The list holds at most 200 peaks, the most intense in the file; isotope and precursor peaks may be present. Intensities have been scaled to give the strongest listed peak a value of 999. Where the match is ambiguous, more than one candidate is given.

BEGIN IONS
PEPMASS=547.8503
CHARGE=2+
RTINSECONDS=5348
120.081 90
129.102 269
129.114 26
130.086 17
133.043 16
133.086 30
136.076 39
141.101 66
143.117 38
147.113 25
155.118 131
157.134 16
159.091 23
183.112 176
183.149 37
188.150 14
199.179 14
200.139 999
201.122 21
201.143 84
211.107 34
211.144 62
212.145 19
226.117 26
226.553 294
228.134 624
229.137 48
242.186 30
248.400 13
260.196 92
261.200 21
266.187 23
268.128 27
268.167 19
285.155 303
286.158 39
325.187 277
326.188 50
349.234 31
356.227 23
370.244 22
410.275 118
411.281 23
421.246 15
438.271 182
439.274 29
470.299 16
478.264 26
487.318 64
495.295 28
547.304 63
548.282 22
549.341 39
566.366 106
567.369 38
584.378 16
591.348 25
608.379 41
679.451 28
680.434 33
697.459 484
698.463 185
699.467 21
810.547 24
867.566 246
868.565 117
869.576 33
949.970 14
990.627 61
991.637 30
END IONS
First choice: NIGIPLNLKL
How sure: 99%
Other contenders: none in contention
Mass error: +0.1 ppm | Matched intensity: 71% | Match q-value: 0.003 | Source protein: ABC-type dipeptide transport system, periplasmic component (Ferpe_1462, H9UDD8) | Cleavage: one end was not made by the enzyme | Stretches of unproven order: N1-I2, N7-L8, K9-L10
Assigned peaks: 183.149 [internal-IP-CO]; 200.139 [a2]; 201.143 [a2 isotope]; 211.107 [b2-NH3]; 211.144 [internal-IP]; 212.145 [internal-IP isotope]; 228.134 [b2]; 229.137 [b2 isotope]; 242.186 [y2-H2O]; 260.196 [y2]; 261.200 [y2 isotope]; 268.128 [b3-NH3]; 268.167 [internal-GIP]; 285.155 [b3]; 286.158 [b3 isotope]; 325.187 [internal-PLN]; 326.188 [internal-PLN isotope]; 349.234 [y6 2+]; 356.227 [internal-NLK]; 438.271 [internal-IPLN]; 439.274 [internal-IPLN isotope]; 470.299 [y4-NH3]; 478.264 [b5-NH3]; 487.318 [y4]; 495.295 [b5]; 566.366 [internal-PLNLK]; 567.369 [internal-PLNLK isotope]; 591.348 [b6-NH3]; 608.379 [b6]; 680.434 [y6-NH3]; 697.459 [y6]; 698.463 [y6 isotope]; 699.467 [y6 2nd isotope]; 810.547 [y7]; 867.566 [y8]; 868.565 [y8 isotope]; 869.576 [y8 2nd isotope]

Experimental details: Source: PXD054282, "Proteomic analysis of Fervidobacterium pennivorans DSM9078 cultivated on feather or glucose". Sampled organism(s): Fervidobacterium pennivorans DSM 9078. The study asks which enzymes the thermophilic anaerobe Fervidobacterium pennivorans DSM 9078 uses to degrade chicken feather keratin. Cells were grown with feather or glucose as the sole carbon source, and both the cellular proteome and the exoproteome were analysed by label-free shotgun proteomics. Sample details: strain: DSM 9078; genome: CP003260. Protein digestion was performed with trypsin. The instrument was Orbitrap Exploris 480.